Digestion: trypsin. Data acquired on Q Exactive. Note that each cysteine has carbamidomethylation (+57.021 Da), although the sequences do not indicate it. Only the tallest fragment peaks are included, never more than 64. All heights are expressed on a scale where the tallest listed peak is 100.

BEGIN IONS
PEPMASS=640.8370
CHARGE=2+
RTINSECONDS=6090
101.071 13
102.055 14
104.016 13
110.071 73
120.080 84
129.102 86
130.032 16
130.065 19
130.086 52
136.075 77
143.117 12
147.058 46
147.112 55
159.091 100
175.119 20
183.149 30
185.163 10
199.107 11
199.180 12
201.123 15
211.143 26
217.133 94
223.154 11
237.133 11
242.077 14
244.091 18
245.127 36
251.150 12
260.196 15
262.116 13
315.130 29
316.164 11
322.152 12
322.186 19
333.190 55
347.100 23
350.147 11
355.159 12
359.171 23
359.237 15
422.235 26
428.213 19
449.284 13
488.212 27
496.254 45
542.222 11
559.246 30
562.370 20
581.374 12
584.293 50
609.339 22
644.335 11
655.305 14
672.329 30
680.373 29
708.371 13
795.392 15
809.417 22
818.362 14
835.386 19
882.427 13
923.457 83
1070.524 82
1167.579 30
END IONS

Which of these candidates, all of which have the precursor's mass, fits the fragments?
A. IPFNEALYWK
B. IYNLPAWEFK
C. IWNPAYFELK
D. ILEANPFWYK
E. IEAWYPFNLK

A, namely IPFNEALYWK. The counts of b and y ions that match are 12 for A, 3 for B, 4 for C, 4 for D and 4 for E.

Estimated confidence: 0.99
What each peak is: 102.055: E immonium | 120.080: F immonium | 129.102: y1-H2O | 130.086: y1-NH3 | 136.075: Y immonium | 147.112: y1 | 159.091: W immonium | 183.149: a2 | 211.143: b2 | 217.133: internal PF-CO | 244.091: internal NE | 245.127: internal PF | 262.116: internal FN | 315.130: internal NEA | 316.164: y2-NH3 | 322.152: internal YW-CO | 333.190: y2 | 350.147: internal YW | 359.171: internal PFN | 428.213: internal NEAL | 488.212: internal PFNE | 496.254: y3 | 559.246: internal PFNEA | 584.293: y9++ | 609.339: y4 | 644.335: a6 | 655.305: b6-NH3 | 672.329: b6 | 680.373: y5 | 809.417: y6 | 923.457: y7 | 1070.524: y8 | 1167.579: y9